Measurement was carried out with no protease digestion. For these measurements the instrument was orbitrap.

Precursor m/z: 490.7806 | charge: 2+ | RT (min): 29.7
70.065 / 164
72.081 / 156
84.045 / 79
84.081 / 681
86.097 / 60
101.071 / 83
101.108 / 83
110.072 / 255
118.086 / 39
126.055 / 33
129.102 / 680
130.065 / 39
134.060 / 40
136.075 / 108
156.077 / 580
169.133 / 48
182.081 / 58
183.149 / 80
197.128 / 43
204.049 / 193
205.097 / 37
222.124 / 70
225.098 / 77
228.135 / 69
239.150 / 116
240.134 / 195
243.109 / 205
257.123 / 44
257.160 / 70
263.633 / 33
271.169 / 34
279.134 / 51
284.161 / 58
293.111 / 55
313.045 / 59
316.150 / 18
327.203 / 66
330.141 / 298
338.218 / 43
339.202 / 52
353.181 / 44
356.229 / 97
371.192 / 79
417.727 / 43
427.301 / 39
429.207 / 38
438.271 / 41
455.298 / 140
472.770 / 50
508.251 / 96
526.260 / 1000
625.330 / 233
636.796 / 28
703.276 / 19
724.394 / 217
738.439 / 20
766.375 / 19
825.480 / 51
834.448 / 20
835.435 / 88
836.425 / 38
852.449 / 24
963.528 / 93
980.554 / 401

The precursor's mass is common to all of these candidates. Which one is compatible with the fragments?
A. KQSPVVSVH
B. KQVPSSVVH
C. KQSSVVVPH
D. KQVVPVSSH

D fits best. The counts of b and y ions that match are 5 for A, 7 for B, 5 for C and 14 for D.

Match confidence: high, 99%
Assigned peaks: {"y1+ +H": 156.077, "y2+ +S": 243.109, "y3+ +S": 330.141, "y4+ +V": 429.207, "y5+ +P": 526.260, "y5++": 263.633, "y6+ +V": 625.330, "y7+ +V": 724.394, "y8+ +Q": 852.449, "b2+ +KQ": 257.160, "b3+ +V": 356.229, "b4+ +V": 455.298, "b7+ +PVS": 738.439, "b8+ +S": 825.480, "y2-H2O+": 225.098, "y5-H2O+": 508.251, "y8-H2O+": 834.448, "y8-NH3+": 835.435, "y8-H2O++": 417.727, "b2-H2O+": 239.150, "b2-NH3+": 240.134, "b3-H2O+": 338.218, "b3-NH3+": 339.202, "b4-NH3+": 438.271, "a1+": 101.108, "a4+": 427.301, "precursor+": 980.554, "int VP-CO": 169.133, "int VP": 197.128, "int QV": 228.135, "int PVS": 284.161, "int QVV": 327.203, "int PVSS": 371.192, "imm. P": 70.065, "imm. V": 72.081, "imm. Q-NH3": 84.045, "imm. K-NH3": 84.081, "imm. Q": 101.071, "imm. H": 110.072}